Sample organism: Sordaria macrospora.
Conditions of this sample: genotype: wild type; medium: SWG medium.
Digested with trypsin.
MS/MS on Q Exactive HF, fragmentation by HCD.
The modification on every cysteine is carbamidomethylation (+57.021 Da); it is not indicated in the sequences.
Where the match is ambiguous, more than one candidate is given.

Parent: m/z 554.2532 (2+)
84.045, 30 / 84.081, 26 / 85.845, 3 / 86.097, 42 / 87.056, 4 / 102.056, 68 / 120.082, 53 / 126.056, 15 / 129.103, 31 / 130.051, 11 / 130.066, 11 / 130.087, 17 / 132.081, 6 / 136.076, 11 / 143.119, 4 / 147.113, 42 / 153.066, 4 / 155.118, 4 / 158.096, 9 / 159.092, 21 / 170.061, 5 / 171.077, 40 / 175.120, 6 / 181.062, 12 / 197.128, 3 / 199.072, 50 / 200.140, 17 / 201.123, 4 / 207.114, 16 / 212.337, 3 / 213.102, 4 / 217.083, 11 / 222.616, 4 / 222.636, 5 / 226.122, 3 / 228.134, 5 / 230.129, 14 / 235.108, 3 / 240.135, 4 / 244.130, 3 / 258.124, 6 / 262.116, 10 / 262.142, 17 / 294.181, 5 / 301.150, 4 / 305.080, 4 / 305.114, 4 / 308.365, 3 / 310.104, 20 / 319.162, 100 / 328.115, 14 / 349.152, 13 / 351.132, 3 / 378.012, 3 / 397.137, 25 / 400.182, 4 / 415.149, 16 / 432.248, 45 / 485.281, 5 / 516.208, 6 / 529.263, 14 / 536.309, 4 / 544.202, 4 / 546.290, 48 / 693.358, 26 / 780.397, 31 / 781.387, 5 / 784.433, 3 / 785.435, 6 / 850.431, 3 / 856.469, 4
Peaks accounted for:
m/z 147.113: y1+
m/z 262.142: y2+
m/z 319.162: y3+
m/z 432.248: y4+
m/z 546.290: y5+
m/z 693.358: y6+
m/z 780.397: y7+
m/z 199.072: b2+
m/z 328.115: b3+
m/z 415.149: b4+
m/z 129.103: y1-H2O+
m/z 130.087: y1-NH3+
m/z 244.130: y2-H2O+
m/z 301.150: y3-H2O+
m/z 529.263: y5-NH3+
m/z 181.062: b2-H2O+
m/z 310.104: b3-H2O+
m/z 397.137: b4-H2O+
m/z 544.202: b5-H2O+
m/z 84.045: a1+
m/z 171.077: a2+
m/z 200.140: int NI-CO
m/z 207.114: int SF-CO
m/z 217.083: int SE
m/z 228.134: int NI
m/z 235.108: int SF
m/z 349.152: int SFN
m/z 400.182: int NIGD
m/z 84.081: immonium K-NH3
m/z 86.097: immonium L/I
m/z 87.056: immonium N
m/z 102.056: immonium E
m/z 120.082: immonium F
Call: [Gln->pyro-Glu]-QSESFNIGDK
Conf.: 0.99
Error: +3.5 ppm; Intensity explained: 79%; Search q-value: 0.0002; Protein's organism: Sordaria macrospora; Neutral mass: 1106.492 Da; Stretches of unproven order: Q1-S2